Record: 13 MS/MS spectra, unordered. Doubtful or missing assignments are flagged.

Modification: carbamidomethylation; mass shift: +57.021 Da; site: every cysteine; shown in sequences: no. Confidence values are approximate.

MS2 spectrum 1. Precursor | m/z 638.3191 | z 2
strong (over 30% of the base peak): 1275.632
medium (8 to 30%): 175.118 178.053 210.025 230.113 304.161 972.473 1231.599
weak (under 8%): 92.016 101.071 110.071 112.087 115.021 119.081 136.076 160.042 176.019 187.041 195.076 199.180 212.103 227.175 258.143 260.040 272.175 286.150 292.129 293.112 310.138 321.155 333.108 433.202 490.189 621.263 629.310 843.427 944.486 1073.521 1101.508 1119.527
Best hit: TGVLAHLEEER and a sodium ion in place of a proton (+21.982 Da), position not fixed by the fragments - possible, 40%
Assigned peaks: precursor = 1275.632; y1 = 175.118; y2 = 304.161; b9 = 972.473; b8 = 843.427; a10 = 1073.521; b10 = 1101.508; immonium R-NH3 = 112.087; precursor-H2O 2+ = 629.310; immonium H = 110.071; b3 = 258.143; y3 = 433.202; y2-H2O = 286.150

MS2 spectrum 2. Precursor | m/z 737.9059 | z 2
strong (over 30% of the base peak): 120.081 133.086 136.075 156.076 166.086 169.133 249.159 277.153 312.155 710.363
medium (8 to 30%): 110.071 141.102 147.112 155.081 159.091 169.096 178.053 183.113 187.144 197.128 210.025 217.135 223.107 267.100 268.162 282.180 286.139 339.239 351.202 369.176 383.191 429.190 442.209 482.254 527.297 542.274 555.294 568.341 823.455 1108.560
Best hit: LGPVDAVLPALCLH - confident, 99%
Formula: C67H111N17O18S
Explained intensity: 41%
Cleavages seen: 7 of 13
Species: Mus musculus
Order taken from the database: L1-P3, V4-D5, A6-V7, P9-A10, C12-L13
Assigned peaks: y6 = 710.363; y1 = 156.076; internal PVD = 312.155; internal PVDA = 383.191; b3 = 268.162; internal PALC = 442.209; immonium H = 110.071; internal GPVD = 369.176; y7 = 823.455; internal LPA = 282.180; internal PALCL = 555.294; y3 = 429.190; b5 = 482.254; y4 = 542.274; internal VDA = 286.139

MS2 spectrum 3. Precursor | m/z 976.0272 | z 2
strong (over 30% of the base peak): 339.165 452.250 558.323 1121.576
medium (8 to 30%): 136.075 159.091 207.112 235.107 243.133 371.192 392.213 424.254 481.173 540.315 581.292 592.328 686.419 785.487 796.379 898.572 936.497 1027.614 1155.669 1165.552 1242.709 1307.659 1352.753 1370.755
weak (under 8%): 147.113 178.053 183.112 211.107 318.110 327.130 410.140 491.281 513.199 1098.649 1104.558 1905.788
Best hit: EVQLQ(-17.03)QSGAELVKPGASVK - likely, 75%
Assigned peaks: b3-H2O = 339.165; y6 = 558.323; b4-H2O = 452.250; y7 = 686.419; y13 = 1242.709; b5 = 581.292; y12 = 1155.669; internal GAEL = 371.192; y6-H2O = 540.315; y8 = 785.487; y10 = 1027.614; y9 = 898.572; internal EL = 243.133; y14-H2O = 1352.753; b7 = 796.379; y14 = 1370.755; y1 = 147.113; b2-H2O = 211.107; y11 = 1098.649; internal Q(-17.03)QS = 327.130

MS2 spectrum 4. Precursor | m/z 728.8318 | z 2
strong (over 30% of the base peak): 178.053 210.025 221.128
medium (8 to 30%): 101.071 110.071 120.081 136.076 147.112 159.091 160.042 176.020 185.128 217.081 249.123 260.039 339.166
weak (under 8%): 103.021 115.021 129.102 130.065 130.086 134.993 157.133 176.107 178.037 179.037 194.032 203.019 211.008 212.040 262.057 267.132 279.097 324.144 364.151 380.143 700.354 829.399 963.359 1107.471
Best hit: TFTDYEMHWVK - probable, 85%
Formula: C68H93N15O19S
Explained intensity: 35%
Cleavages seen: 4 of 10
Order taken from the database: T1-F2, T3-Y5, M7-V10
Assigned peaks: a2 = 221.128; immonium Y = 136.076; immonium F = 120.081; b2 = 249.123; immonium H = 110.071; y1 = 147.112; immonium W = 159.091; y1-NH3 = 130.086; internal TDY = 380.143; y1-H2O = 129.102; internal FTD = 364.151; y6 = 829.399; y5 = 700.354

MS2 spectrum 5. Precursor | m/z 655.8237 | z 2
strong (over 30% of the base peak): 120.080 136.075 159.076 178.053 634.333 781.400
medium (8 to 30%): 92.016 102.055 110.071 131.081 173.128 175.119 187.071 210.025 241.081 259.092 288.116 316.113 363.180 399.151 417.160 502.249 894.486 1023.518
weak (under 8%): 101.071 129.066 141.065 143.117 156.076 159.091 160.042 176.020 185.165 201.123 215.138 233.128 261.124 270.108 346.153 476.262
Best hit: TGEEIFGTIGMR - confident, 99%
Formula: C56H91N15O19S
Explained intensity: 69%
Cleavages seen: 8 of 11
Species: Mus musculus
Order taken from the database: T1-G2, G7-T8, G10-M11
Assigned peaks: y7 = 781.400; y6 = 634.333; b2 = 159.076; immonium F = 120.080; b4 = 417.160; y8 = 894.486; internal EE = 259.092; b3 = 288.116; immonium E = 102.055; y1 = 175.119; internal GE = 187.071; internal GEE = 316.113; a2 = 131.081; y9 = 1023.518; internal EE-H2O = 241.081; b4-H2O = 399.151; y3 = 363.180; y4 = 476.262; b3-H2O = 270.108; y3-NH3 = 346.153; internal TI = 215.138; b2-H2O = 141.065

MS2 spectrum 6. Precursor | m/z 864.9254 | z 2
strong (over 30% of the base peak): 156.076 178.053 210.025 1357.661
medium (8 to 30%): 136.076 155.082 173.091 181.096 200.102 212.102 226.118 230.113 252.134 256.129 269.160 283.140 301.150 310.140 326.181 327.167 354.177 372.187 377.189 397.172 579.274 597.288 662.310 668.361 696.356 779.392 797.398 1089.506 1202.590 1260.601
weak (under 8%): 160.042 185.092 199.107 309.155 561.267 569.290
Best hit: ATAGAPPDSSLVTYELH - confident, 99%
Formula: C76H117N19O27
Explained intensity: 61%
Cleavages seen: 8 of 16
Species: Mus musculus
Order taken from the database: A1-T2, A3-G4, P7-V12, Y14-E15
Assigned peaks: y12 = 1357.661; y1 = 156.076; b4-H2O = 283.140; y2 = 269.160; b4 = 301.150; b5-H2O = 354.177; internal PPDSSL = 597.288; y5 = 662.310; b2-H2O = 155.082; internal AGA = 200.102; b3-H2O = 226.118; y11 = 1260.601; immonium Y = 136.076; internal PPDS = 397.172; internal PPD = 310.140; b2 = 173.091; internal TAG-H2O = 212.102; b5 = 372.187; internal TAG = 230.113; y4 = 561.267

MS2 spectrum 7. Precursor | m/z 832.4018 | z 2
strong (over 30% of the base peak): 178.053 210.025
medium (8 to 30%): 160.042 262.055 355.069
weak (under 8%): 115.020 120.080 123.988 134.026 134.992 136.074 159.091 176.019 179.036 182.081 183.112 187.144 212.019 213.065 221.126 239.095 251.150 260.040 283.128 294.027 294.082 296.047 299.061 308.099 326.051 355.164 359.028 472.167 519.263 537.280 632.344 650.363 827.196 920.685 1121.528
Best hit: IHGQTIPSDGDIFTY - probable, 90%
Formula: C75H110N18O25
Explained intensity: 14%
Cleavages seen: 6 of 14
Species: Mus musculus
Order taken from the database: I1-H2, G3-T5, P7-D11, I12-F13
Assigned peaks: immonium F = 120.080; b6 = 650.363; immonium Y = 136.074; b2 = 251.150; y2 = 283.128; b6-H2O = 632.344; b5-H2O = 519.263; b11 = 1121.528; b5 = 537.280; y1 = 182.081

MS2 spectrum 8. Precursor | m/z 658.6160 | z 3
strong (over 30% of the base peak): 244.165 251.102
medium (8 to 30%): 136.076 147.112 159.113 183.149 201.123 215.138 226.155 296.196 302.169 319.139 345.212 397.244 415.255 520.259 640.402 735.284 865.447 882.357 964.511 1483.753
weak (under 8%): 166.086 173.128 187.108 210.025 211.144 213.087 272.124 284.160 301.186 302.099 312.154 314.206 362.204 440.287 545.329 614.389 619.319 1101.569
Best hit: SVQAEDLADYFCQQHY - probable, 85%
Formula: C86H120N22O30S
Explained intensity: 14%
Cleavages seen: 4 of 15
Order taken from the database: S1-V2, Q3-Y10, C12-Q14, H15-Y16
Assigned peaks: immonium Y = 136.076; a2 = 159.113; y5 = 735.284; y2 = 319.139; y6 = 882.357; b2 = 187.108

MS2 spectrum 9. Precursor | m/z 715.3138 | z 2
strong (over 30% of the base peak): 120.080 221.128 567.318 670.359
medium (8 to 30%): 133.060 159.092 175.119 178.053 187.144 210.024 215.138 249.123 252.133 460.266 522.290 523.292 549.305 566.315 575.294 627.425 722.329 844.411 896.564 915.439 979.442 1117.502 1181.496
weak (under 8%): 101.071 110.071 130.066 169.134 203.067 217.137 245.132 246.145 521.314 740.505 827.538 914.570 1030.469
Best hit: TFSDAWM(+15.99)DWVR - probable, 90%
Formula: C65H88N16O19S
Explained intensity: 38%
Cleavages seen: 6 of 10
Order taken from the database: T1-F2, S3-D4, A5-W6, W9-V10
Assigned peaks: a2 = 221.128; immonium F = 120.080; y9-CH4SO = 1117.502; b2 = 249.123; y3 = 460.266; y6-CH4SO = 844.411; y1 = 175.119; immonium W = 159.092; y7 = 979.442; y7-CH4SO = 915.439; y4 = 575.294; y9 = 1181.496; y5 = 722.329; y8-CH4SO = 1030.469

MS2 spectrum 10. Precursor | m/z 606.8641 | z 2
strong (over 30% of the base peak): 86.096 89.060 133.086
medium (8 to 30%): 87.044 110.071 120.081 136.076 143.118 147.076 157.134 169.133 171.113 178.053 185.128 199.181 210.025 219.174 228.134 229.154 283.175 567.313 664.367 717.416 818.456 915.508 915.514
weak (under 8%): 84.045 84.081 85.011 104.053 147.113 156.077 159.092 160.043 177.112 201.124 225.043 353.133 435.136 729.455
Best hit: ALIPTALDALSK - likely, 80%
Assigned peaks: immonium L/I = 86.096; a2 = 157.134; b2 = 185.128; y9 = 915.514; y7 = 717.416; y8 = 818.456; immonium K-NH3 = 84.081; y1 = 147.113

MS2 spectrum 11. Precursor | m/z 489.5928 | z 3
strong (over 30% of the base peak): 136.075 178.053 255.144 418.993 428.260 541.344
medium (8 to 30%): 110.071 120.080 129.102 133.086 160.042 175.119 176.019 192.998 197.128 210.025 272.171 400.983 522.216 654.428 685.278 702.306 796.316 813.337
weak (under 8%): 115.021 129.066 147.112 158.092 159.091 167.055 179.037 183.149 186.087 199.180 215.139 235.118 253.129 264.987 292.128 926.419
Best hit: KDDYYQILGVPR - confident, 99%
Formula: C67H103N17O20
Explained intensity: 53%
Cleavages seen: 7 of 11
Species: Mus musculus
Order taken from the database: K1-Y4, G9-V10
Assigned peaks: y4 = 428.260; y5 = 541.344; immonium Y = 136.075; y2-NH3 = 255.144; y6 = 654.428; y2 = 272.171; y1 = 175.119; b4 = 522.216; b6 = 813.337; b5 = 685.278; b6-NH3 = 796.316; internal VP = 197.128; b7 = 926.419; y1-NH3 = 158.092; internal YQ = 292.128

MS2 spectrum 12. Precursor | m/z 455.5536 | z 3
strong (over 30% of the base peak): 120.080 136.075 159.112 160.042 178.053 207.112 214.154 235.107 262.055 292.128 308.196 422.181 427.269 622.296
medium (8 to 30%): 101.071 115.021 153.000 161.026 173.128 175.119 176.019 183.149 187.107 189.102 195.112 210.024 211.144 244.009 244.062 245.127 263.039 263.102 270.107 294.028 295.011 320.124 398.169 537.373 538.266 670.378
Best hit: SVTPGDSVSLSCR - likely, 65%
Assigned peaks: y5 = 622.296; a2 = 159.112; y3 = 422.181; b2 = 187.107; y1 = 175.119

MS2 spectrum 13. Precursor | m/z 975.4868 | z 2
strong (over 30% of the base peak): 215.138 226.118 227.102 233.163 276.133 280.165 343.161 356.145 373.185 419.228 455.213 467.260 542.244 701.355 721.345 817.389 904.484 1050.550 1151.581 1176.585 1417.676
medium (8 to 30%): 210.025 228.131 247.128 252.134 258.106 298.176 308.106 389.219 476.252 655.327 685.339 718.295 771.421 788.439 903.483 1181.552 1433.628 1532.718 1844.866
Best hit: FQISPQLQFSPEEVLGM - likely, 80%
Assigned peaks: b2 = 276.133; b6 = 701.355; b10 = 1176.585; y4 = 419.228; b3 = 389.219; b4 = 476.252

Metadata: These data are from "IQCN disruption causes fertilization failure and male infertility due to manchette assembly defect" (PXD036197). Organism of origin: Mus musculus. Testis lysates immunoprecipitated with calmodulin 1/2/3 antibody cross-linked to Protein A/G magnetic beads; eluents analysed by nanoLC-MS/MS on Q Exactive HF(-X), HCD; MaxQuant LFQ. Cleavage enzyme: trypsin. The data come from Q Exactive HF. These are deconvoluted peaks, so an ion of higher charge, the precursor included, can appear at its 1+ m/z.